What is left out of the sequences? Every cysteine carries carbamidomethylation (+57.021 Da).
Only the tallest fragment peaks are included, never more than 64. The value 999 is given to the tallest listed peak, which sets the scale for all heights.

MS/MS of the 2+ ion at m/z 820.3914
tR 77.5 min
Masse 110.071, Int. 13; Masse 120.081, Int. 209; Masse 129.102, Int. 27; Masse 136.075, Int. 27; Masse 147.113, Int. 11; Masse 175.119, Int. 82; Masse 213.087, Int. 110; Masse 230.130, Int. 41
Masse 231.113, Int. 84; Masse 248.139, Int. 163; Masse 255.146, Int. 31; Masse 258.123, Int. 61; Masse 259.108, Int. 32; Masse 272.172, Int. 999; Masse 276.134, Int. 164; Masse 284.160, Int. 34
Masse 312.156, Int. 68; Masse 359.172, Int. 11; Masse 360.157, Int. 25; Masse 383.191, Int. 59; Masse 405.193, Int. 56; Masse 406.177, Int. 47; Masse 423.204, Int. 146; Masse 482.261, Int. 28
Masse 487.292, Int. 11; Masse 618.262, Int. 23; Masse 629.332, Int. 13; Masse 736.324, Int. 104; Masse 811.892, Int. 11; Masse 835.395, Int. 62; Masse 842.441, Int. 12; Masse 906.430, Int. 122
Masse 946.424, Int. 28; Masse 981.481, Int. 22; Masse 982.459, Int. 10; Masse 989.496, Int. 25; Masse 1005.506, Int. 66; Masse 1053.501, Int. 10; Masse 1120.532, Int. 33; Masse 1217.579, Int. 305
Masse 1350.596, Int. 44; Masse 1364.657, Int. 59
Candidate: QFFPDVAVGYEDPR, probability 0.99
Calculated monoisotopic mass: 1638.7678 Da
Matched intensity: 90%
Source protein: Spermidine synthase (SPDSYN, Q9ZS45)
Residues whose order the peaks leave open: Q1-F2, G9-D12
Identified fragments:
m/z 272.172: y_2
m/z 1217.579: y_11
m/z 120.081: Imm-F
m/z 276.134: b_2
m/z 248.139: a_2
m/z 423.204: b_3
m/z 906.430: y_8
m/z 213.087: int. PD
m/z 736.324: y_6
m/z 175.119: y_1
m/z 312.156: int. PDV
m/z 1005.506: y_9
m/z 835.395: y_7
m/z 258.123: b_2-H2O
m/z 383.191: int. PDVA
m/z 1364.657: y_12
m/z 405.193: b_3-H2O
m/z 406.177: b_3-NH3
m/z 1350.596: b_12-H2O
m/z 1120.532: y_10
m/z 259.108: b_2-NH3
m/z 255.146: y_2-NH3
m/z 482.261: int. PDVAV
m/z 136.075: Imm-Y
m/z 360.157: int. FPD
m/z 618.262: b_5-NH3

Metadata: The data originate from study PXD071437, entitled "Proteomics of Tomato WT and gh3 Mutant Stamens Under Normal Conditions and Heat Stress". The biological source of the sample is Solanum lycopersicum. Sample details: strain: Micro-Tom; material: stamens from 10 mm floral buds. The peptides come from proteins digested with trypsin. Which instrument? Q Exactive.